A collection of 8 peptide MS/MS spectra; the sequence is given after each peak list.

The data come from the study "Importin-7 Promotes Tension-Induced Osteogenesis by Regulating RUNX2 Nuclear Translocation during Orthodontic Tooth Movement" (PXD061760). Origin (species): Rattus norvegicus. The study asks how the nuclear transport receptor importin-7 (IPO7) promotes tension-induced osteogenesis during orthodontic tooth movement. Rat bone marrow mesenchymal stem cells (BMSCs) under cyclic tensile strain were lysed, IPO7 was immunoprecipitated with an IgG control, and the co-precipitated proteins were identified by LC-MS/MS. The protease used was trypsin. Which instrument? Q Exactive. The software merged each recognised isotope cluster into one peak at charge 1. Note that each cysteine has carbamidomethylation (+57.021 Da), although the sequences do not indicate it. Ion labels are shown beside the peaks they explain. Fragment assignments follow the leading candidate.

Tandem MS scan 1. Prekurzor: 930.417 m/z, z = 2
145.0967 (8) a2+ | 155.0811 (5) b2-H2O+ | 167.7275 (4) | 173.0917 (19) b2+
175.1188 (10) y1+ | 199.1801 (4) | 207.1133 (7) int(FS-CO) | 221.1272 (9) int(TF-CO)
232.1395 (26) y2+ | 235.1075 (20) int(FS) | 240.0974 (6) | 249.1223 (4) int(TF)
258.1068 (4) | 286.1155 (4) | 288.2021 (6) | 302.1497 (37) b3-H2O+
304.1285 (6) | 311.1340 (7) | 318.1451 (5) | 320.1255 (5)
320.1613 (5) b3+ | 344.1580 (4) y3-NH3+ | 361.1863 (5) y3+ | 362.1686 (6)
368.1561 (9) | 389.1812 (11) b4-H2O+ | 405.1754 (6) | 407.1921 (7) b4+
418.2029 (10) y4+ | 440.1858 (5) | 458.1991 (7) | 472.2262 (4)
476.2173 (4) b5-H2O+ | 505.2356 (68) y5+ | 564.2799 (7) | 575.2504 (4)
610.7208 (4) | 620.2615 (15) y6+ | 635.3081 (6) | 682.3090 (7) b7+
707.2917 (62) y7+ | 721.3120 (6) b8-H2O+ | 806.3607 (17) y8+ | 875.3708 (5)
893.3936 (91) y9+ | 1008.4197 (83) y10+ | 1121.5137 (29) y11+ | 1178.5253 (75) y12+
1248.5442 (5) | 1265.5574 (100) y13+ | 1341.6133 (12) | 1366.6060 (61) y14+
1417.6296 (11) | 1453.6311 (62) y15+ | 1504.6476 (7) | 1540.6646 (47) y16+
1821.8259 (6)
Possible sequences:
  ATFSSTSGLDSVSDSGEGR | almost certain, 99%
Mods: none
Molecular formula: C74H118N22O34
Calculated monoisotopic mass: 1858.8181 Da
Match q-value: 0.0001

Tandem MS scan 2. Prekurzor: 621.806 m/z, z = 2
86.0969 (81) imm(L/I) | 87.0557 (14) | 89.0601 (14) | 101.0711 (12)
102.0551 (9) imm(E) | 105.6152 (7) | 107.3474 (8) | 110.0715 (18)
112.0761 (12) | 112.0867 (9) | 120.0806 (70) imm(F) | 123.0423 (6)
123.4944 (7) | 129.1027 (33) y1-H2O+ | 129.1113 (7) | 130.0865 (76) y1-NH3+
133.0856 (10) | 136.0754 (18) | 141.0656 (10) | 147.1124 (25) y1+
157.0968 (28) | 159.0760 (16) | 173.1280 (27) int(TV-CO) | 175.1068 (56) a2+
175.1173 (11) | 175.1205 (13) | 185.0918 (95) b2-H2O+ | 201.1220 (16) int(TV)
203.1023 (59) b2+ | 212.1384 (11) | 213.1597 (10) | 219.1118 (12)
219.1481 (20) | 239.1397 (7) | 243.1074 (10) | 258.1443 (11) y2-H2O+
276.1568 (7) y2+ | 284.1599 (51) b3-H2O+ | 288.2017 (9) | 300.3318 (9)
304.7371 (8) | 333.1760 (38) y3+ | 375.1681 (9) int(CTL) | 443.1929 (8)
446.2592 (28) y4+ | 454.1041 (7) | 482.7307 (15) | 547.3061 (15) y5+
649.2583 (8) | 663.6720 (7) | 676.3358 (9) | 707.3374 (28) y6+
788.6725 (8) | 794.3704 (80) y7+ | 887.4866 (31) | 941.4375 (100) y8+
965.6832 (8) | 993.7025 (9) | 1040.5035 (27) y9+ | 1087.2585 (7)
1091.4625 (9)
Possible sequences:
  TTVFSCTLGEK | almost certain, 99%
Mods: only the fixed ones
Molecular formula: C53H87N13O19S
Calculated monoisotopic mass: 1241.5962 Da
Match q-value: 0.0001

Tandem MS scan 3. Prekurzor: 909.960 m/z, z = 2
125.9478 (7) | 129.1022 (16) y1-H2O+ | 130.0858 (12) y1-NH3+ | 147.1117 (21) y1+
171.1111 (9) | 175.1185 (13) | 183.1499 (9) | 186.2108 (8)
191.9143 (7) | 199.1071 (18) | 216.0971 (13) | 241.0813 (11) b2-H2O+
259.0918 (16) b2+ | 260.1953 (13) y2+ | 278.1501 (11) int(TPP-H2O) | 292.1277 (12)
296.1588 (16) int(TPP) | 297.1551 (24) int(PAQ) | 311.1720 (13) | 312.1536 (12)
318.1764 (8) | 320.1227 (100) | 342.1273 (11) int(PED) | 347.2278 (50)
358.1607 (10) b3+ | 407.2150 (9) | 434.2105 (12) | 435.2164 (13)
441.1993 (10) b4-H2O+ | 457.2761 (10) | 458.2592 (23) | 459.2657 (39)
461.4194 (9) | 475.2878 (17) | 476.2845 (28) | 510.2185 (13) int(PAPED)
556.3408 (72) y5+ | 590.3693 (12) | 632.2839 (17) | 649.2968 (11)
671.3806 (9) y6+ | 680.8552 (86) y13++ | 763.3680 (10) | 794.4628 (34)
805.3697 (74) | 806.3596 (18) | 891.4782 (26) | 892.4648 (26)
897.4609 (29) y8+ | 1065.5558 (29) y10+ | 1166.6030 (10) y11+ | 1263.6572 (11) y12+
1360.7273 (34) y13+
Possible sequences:
  EEVTPPTPAPEDPAQLK | almost certain, 99%
Mods: none
Molecular formula: C80H127N19O29
Calculated monoisotopic mass: 1817.9047 Da
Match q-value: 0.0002

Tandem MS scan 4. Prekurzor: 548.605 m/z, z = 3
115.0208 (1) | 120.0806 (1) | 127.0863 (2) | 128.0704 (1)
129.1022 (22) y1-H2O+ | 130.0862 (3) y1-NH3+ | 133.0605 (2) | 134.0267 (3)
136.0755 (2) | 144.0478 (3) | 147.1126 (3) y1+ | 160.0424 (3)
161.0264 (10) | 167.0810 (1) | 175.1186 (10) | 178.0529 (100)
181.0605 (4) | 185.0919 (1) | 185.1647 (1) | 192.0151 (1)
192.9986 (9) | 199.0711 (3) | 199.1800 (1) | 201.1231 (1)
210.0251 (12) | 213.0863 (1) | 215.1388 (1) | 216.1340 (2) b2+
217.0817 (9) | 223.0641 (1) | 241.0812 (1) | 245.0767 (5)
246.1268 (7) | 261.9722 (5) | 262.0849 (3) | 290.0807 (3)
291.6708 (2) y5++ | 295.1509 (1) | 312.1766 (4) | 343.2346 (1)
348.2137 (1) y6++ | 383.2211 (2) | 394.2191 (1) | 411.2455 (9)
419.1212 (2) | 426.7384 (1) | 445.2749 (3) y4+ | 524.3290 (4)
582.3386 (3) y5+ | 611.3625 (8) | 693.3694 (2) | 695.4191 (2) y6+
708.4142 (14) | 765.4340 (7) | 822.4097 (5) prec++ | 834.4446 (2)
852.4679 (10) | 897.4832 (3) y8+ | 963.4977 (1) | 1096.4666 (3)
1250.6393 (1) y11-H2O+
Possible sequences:
  SKCEELSDLHGQLK | highly likely, 90%
Mods: only the fixed ones
Molecular formula: C68H114N20O25S
Calculated monoisotopic mass: 1642.7985 Da
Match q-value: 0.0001

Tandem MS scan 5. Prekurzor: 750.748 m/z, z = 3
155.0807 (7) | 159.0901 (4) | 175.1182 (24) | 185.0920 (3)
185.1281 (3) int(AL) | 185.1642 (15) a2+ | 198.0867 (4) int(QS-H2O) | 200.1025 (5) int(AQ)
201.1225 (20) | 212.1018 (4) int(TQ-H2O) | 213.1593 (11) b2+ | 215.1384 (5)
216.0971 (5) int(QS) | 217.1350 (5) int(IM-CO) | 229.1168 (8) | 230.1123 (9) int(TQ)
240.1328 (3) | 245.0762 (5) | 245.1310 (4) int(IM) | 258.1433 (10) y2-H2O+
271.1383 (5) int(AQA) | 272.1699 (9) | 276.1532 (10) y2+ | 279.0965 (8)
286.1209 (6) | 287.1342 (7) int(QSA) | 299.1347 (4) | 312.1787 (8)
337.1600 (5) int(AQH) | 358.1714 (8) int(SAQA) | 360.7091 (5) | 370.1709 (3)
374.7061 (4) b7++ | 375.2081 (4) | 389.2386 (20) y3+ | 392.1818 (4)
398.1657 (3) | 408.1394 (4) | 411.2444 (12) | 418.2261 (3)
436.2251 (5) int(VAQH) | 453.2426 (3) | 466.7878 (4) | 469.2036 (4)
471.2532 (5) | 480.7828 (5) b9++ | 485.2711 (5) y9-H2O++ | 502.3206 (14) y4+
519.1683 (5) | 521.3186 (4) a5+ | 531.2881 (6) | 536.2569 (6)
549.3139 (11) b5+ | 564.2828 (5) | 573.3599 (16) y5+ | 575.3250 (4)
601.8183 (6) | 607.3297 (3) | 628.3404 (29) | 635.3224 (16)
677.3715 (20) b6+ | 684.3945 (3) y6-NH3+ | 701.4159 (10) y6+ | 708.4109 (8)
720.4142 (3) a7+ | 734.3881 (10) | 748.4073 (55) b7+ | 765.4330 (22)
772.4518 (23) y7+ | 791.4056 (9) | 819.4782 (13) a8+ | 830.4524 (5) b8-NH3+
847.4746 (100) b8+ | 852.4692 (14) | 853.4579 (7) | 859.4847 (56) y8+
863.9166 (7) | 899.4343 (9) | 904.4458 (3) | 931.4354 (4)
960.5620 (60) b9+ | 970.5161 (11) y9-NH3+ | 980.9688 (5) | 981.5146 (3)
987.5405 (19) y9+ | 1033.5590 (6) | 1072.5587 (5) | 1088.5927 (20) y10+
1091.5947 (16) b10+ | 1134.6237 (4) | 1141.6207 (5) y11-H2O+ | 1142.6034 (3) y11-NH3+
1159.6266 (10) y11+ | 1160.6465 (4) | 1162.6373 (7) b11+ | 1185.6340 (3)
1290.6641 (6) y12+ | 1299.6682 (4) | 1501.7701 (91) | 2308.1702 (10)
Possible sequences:
  IVAQHQAVIMATQSAQALLEK | almost certain, 99%
Mods: none
Molecular formula: C98H168N28O30S
Calculated monoisotopic mass: 2249.2202 Da
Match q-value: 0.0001

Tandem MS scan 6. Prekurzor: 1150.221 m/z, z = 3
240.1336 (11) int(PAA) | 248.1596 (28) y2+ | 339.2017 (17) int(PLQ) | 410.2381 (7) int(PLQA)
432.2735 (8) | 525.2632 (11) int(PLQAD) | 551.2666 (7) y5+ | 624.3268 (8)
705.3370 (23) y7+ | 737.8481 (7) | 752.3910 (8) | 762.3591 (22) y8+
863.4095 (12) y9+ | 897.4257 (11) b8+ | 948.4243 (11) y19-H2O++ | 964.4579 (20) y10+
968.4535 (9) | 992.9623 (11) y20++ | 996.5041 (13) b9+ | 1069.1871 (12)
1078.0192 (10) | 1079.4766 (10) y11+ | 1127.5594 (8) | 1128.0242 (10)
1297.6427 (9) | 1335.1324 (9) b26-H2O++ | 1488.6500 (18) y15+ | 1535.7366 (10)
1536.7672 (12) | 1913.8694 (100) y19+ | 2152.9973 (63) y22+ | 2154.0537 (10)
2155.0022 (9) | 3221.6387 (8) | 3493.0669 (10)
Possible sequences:
  DEKPLQADVQATPAAPTVQSGHQDTTGPGSTDTK | highly likely, 90%
Mods: none
Molecular formula: C143H230N42O57
Calculated monoisotopic mass: 3447.6390 Da
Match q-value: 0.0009

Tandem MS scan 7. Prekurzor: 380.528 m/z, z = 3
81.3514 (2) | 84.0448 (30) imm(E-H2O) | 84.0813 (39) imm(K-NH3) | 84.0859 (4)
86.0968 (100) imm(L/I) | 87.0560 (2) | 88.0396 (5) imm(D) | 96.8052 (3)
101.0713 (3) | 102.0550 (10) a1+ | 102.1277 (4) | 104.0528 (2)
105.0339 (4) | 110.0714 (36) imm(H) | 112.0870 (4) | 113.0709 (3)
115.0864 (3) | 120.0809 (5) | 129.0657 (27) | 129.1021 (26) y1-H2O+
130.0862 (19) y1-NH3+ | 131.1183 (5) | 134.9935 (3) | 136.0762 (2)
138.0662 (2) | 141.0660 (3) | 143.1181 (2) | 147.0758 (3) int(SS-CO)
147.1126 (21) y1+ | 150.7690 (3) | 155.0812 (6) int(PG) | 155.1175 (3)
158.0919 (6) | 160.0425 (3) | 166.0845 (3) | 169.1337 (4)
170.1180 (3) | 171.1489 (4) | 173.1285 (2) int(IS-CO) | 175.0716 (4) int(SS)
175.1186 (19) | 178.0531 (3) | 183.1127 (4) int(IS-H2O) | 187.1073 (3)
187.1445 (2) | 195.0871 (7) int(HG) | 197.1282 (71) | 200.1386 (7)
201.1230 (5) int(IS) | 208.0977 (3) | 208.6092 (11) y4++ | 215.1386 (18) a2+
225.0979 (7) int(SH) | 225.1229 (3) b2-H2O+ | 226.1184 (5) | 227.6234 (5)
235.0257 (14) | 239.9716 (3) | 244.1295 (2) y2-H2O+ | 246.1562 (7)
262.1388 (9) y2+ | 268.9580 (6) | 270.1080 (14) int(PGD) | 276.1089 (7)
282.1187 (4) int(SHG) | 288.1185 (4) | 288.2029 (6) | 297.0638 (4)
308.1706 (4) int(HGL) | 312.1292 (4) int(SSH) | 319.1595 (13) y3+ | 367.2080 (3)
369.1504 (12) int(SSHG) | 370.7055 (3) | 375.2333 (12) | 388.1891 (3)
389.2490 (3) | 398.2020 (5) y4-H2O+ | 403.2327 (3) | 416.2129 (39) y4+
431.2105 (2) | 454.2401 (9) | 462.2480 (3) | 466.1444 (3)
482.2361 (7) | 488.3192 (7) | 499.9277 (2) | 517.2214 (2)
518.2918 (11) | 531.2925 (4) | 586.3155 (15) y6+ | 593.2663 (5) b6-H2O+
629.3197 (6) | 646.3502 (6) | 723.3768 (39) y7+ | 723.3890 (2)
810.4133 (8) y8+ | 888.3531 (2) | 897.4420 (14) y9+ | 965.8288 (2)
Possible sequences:
  EISSHGLPGDK | almost certain, 99%
Mods: none
Molecular formula: C48H78N14O18
Calculated monoisotopic mass: 1138.5619 Da
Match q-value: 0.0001

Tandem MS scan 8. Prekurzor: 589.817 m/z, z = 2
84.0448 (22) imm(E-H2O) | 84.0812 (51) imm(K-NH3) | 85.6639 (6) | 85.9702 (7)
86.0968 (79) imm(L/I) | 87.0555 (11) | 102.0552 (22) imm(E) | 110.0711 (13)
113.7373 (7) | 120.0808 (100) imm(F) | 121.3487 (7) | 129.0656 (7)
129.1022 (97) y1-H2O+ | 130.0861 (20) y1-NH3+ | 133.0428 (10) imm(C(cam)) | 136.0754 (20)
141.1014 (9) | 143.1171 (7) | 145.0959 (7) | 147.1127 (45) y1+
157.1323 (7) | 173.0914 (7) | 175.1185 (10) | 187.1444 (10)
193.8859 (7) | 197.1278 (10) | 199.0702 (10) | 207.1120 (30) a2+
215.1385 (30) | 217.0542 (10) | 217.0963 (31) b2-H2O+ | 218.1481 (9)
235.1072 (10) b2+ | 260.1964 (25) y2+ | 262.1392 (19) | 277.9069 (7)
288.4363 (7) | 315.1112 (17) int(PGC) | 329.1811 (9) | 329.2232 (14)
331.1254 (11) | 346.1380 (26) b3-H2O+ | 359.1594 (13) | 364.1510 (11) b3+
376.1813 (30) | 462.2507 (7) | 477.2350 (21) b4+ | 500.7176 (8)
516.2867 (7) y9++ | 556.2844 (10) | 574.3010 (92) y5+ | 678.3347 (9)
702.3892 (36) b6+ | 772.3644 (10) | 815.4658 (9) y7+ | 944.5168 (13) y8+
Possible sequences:
  FSEIKPGCLK | almost certain, 99%
Mods: only the fixed ones
Molecular formula: C53H87N13O15S
Calculated monoisotopic mass: 1177.6165 Da
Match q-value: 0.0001